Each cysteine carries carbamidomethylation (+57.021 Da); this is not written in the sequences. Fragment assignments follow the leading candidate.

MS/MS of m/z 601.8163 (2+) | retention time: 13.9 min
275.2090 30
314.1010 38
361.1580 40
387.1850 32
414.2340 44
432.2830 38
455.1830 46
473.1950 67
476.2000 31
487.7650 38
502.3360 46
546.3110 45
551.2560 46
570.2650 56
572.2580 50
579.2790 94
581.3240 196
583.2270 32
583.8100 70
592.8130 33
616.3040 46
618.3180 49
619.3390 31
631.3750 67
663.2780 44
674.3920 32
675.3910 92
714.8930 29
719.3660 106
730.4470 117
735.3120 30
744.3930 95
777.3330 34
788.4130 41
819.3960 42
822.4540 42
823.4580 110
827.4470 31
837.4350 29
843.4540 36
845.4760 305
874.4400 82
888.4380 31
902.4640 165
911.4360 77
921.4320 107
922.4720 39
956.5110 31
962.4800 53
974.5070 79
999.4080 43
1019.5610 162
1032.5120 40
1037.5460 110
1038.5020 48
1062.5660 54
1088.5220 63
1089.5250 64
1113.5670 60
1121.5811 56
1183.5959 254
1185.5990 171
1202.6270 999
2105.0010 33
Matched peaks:
| m/z | ion |
|---|---|
| 275.2090 | y2 |
| 502.3360 | y4 |
| 631.3750 | y5 |
| 730.4470 | y6 |
| 845.4760 | y7 |
| 487.7650 | y8^2 |
| 572.2580 | b5 |
| 414.2340 | y7-H2O^2 |
| 956.5110 | y8-H2O |
| 455.1830 | b4-H2O |
| 592.8130 | prec-H2O^2 |
| 1202.6270 | prec |
Best candidate: [+27.9949]-LSEDVEQVKK
Estimated confidence: 85%
PTMs: formylation on the N-terminus
Calculated monoisotopic mass: 1201.6190 Da
Cleavages seen: 6 of 9
From protein: Syntaxin-1B (Stx1b, P61264)
Residues: 46-55
Organism: Mus musculus
Measured neutral mass: 1201.618 Da
Residues the ladder does not order: L1-S2, Q7-V8

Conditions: Species sampled: Mus musculus. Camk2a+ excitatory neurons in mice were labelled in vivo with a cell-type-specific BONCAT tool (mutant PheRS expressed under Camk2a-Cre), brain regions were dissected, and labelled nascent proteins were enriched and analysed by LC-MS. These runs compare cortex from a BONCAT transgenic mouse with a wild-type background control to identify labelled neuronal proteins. Protein cleavage by trypsin. The data come from timsTOF Pro.